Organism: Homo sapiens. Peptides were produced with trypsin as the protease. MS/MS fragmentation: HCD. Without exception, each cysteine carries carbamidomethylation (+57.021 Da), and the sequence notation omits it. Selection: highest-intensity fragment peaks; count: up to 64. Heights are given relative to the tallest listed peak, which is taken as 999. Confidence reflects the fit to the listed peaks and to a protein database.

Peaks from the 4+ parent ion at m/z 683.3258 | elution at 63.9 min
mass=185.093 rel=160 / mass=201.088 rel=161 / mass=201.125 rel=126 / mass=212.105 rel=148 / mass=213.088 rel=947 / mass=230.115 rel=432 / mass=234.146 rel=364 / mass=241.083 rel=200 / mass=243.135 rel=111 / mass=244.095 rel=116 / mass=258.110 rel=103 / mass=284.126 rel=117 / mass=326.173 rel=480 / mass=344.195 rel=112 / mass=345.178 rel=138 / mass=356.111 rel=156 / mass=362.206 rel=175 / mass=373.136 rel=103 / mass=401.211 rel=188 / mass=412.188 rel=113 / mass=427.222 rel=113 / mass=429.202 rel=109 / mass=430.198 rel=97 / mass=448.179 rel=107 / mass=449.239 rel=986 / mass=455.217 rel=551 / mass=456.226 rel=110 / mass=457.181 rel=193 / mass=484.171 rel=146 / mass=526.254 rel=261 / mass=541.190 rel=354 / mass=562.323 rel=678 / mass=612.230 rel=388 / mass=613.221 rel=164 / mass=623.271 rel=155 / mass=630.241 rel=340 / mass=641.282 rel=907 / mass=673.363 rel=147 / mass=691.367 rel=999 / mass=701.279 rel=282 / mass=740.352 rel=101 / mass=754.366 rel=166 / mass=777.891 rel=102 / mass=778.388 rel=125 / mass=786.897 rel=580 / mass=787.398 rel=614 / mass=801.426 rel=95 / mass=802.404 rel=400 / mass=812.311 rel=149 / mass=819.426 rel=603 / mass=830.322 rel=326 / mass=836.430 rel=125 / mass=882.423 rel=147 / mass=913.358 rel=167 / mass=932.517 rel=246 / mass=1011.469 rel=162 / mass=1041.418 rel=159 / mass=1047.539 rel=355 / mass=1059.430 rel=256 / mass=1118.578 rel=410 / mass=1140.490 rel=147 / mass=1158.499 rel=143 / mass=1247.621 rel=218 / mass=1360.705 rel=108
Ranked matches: {"EEDQGAAETQVPDLEADLQELSQSK": "99%"}
Modifications: none
Elemental formula: C112H180N30O49
Precursor error: +8.3 ppm
Explained intensity: 90%
Bonds covered: 16 of 24
Organism: Homo sapiens
Order taken from the database: E1-A6, T9-Q10, P12-D13, S24-K25
Peak identities:
mass=185.093 rel=160 annotation=int PD-CO / mass=201.088 rel=161 annotation=int AE / mass=201.125 rel=126 annotation=int LS / mass=212.105 rel=148 annotation=int TQ-H2O / mass=213.088 rel=947 annotation=int PD / mass=230.115 rel=432 annotation=int TQ / mass=234.146 rel=364 annotation=y2 / mass=241.083 rel=200 annotation=b2-H2O / mass=243.135 rel=111 annotation=int LE / mass=244.095 rel=116 annotation=int DQ / mass=258.110 rel=103 annotation=int QE / mass=284.126 rel=117 annotation=? / mass=326.173 rel=480 annotation=int PDL / mass=344.195 rel=112 annotation=y3-H2O / mass=345.178 rel=138 annotation=y3-NH3 / mass=356.111 rel=156 annotation=b3-H2O / mass=362.206 rel=175 annotation=y3 / mass=373.136 rel=103 annotation=int EDQ / mass=401.211 rel=188 annotation=y7-H2O++ / mass=412.188 rel=113 annotation=? / mass=427.222 rel=113 annotation=? / mass=429.202 rel=109 annotation=int DLEA / mass=430.198 rel=97 annotation=int AETQ / mass=448.179 rel=107 annotation=? / mass=449.239 rel=986 annotation=y4 / mass=455.217 rel=551 annotation=int PDLE / mass=456.226 rel=110 annotation=? / mass=457.181 rel=193 annotation=? / mass=484.171 rel=146 annotation=b4-H2O / mass=526.254 rel=261 annotation=int PDLEA / mass=541.190 rel=354 annotation=b5-H2O / mass=562.323 rel=678 annotation=y5 / mass=612.230 rel=388 annotation=b6-H2O / mass=613.221 rel=164 annotation=? / mass=623.271 rel=155 annotation=? / mass=630.241 rel=340 annotation=b6 / mass=641.282 rel=907 annotation=int PDLEAD / mass=673.363 rel=147 annotation=y6-H2O / mass=691.367 rel=999 annotation=y6 / mass=701.279 rel=282 annotation=b7 / mass=740.352 rel=101 annotation=? / mass=754.366 rel=166 annotation=? / mass=777.891 rel=102 annotation=y14-H2O++ / mass=778.388 rel=125 annotation=y14-NH3++ / mass=786.897 rel=580 annotation=y14++ / mass=787.398 rel=614 annotation=y14++ isotope / mass=801.426 rel=95 annotation=? / mass=802.404 rel=400 annotation=y7-NH3 / mass=812.311 rel=149 annotation=b8-H2O / mass=819.426 rel=603 annotation=y7 / mass=830.322 rel=326 annotation=b8 / mass=836.430 rel=125 annotation=y15++ / mass=882.423 rel=147 annotation=? / mass=913.358 rel=167 annotation=b9-H2O / mass=932.517 rel=246 annotation=y8 / mass=1011.469 rel=162 annotation=? / mass=1041.418 rel=159 annotation=b10-H2O / mass=1047.539 rel=355 annotation=y9 / mass=1059.430 rel=256 annotation=b10 / mass=1118.578 rel=410 annotation=y10 / mass=1140.490 rel=147 annotation=b11-H2O / mass=1158.499 rel=143 annotation=b11 / mass=1247.621 rel=218 annotation=y11 / mass=1360.705 rel=108 annotation=y12